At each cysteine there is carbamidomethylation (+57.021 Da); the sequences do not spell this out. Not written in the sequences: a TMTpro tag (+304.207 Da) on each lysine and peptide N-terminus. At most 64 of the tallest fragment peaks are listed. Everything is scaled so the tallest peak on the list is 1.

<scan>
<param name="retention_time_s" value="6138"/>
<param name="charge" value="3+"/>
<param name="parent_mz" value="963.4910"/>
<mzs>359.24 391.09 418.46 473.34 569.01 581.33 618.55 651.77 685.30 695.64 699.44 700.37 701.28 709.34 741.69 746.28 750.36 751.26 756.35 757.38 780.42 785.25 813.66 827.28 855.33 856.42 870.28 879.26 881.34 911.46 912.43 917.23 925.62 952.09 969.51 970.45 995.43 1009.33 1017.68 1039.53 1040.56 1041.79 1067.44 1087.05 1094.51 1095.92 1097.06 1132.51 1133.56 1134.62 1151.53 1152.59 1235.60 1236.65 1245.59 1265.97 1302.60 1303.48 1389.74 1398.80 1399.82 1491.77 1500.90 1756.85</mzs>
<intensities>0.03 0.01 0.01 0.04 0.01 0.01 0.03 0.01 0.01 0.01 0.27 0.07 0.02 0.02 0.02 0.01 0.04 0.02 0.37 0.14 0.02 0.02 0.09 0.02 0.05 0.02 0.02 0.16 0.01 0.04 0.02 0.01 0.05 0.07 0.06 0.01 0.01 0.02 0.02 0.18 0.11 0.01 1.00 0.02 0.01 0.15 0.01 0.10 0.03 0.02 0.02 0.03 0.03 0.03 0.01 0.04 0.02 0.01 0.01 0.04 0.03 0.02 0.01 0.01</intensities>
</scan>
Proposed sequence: LYQAMQPVYTSGIYNVGPENPSR - 0.99
Molecular formula: C123[13C]7H199N31[15N]2O39S; Monoisotopic mass: 2887.4499 Da; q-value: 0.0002; From protein: Tensin-3 (TNS3, Q68CZ2); Location: 203-225; Organism: Homo sapiens; Precursor neutral mass: 2887.451 Da
Ion assignments: y3 359.24 | y4 473.34 | b8(2+) 618.55 | y6 699.44 | y6 M+1 700.37 | b10(2+) 750.36 | y7 756.35 | y7 M+1 757.38 | b12-H2O(2+) 813.66 | y8 855.33 | y8 M+1 856.42 | b13(2+) 879.26 | b5 911.46 | b5 M+1 912.43 | y17(2+) 925.62 | y9 969.51 | y9 M+1 970.45 | b15(2+) 1017.68 | b6 1039.53 | b6 M+1 1040.56 | b16(2+) 1067.44 | b17(2+) 1095.92 | y10 1132.51 | y10 M+1 1133.56 | b8 1235.60 | b8 M+1 1236.65 | b20(2+) 1265.97 | b9 1398.80 | b9 M+1 1399.82

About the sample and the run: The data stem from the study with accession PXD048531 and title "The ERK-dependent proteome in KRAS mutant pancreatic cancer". organism=Homo sapiens. Recorded for this sample: material: cultured cells; health: pancreatic ductal adenocarcinoma (KRAS mutant); extract: total peptides (global proteome); multiplexed conditions: SCH772984 1 uM vs vehicle (DMSO), 1 h and 24 h; fraction: 16. Digestion enzyme: trypsin. Fragmentation: CID; instrument: Orbitrap Fusion Lumos. MS2 resolution: low (0.5 m/z tolerance).